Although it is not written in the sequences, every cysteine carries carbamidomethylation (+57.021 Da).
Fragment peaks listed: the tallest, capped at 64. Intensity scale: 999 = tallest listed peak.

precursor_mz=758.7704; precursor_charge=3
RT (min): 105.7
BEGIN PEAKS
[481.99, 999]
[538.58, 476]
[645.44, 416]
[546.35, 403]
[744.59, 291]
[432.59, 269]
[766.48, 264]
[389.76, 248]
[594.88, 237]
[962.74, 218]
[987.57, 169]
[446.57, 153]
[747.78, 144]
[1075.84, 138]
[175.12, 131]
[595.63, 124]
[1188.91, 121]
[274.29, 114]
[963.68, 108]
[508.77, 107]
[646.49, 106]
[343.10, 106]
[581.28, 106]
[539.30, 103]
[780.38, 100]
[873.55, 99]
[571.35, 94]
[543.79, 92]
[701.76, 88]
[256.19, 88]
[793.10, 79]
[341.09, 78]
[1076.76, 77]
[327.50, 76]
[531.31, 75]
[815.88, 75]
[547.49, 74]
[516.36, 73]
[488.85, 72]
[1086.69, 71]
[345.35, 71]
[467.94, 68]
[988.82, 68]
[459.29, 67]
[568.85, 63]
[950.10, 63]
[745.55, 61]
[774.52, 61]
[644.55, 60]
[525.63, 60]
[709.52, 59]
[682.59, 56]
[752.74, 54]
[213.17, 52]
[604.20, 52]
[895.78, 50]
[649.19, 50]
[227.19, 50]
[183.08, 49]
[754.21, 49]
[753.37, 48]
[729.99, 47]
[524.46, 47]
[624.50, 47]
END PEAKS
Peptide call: VRPEAAGPLALIVNEVVSNAVR, probability 0.99
Mods: none
Error: +1.7 ppm
Share of listed intensity explained: 64%
Neutral mass: 2273.289 Da
Order not shown by the fragments: V1-R2, P3-A6, G7-P8
Matched peaks:
y1: 175.12
y2: 274.29
y3: 345.35
y4: 459.29
y5: 546.35
y6: 645.44
y7: 744.59
y8: 873.55
y9: 987.57
y10: 1086.69
y10++: 543.79
b2: 256.19
b6: 624.50
b8++: 389.76
b9++: 446.57
b10: 962.74
b10++: 481.99
b11: 1075.84
b11++: 538.58
b12: 1188.91
b12++: 594.88
b13++: 644.55
b14++: 701.76
y5 13C: 547.49
y6 13C: 646.49
y7 13C: 745.55
b10 13C: 963.68
b11 13C: 1076.76

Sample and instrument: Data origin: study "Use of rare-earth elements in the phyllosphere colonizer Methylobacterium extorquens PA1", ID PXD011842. Organism: Methylorubrum extorquens PA1. Digest: trypsin. The mass spectrometer used was Orbitrap Fusion, with HCD as the fragmentation method. MS2 resolution: low (0.5 m/z tolerance).